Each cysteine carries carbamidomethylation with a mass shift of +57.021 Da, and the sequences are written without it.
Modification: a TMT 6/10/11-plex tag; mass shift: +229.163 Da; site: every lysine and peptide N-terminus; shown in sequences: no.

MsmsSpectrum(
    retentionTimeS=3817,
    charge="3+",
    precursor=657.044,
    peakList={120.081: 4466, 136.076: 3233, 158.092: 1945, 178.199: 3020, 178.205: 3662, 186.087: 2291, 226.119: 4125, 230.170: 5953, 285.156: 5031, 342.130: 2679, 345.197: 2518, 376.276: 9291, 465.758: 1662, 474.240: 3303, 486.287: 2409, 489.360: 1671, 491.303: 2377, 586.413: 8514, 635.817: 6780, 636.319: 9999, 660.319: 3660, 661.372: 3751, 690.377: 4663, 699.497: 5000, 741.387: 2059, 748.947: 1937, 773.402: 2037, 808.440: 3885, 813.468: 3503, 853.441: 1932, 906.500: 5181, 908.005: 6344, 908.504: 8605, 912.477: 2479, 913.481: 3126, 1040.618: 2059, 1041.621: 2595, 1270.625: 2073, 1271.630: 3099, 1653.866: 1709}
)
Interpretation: DEWLRPEDLPIK (0.99)
PTMs: only the fixed ones
Calculated mass: 1968.1086 Da
Intensity explained: 48%
Backbone bonds with an ion: 9 of 11
Protein: Serine--tRNA ligase, cytoplasmic (Sars1, P26638)
Protein positions: 282-293
Organism: Mus musculus
Residues the ladder does not order: P6-D8
Annotation:
636.32,b8²⁺ 13C
376.28,y1
586.41,y3
635.82,b8²⁺
230.17,intact tag
699.50,y4
660.32,b3
474.24,b2
1271.63,b8 13C
342.13,int(PED)
1041.62,y7 13C
345.20,b1
912.48,b5-NH3
1270.63,b8
1040.62,y7
773.40,b4
489.36,y2

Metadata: Sampled organism(s): Mus musculus. Conditions of this sample: run type: fraction series; material: liver; genotype: Hlcs floxed; time: 24 h fasted; tmt mix: eGFP-injected control and iCre-injected Hlcs liver knockout; fraction: 3. Digestion protease: trypsin. Instrument and fragmentation method: Orbitrap Fusion Lumos, HCD.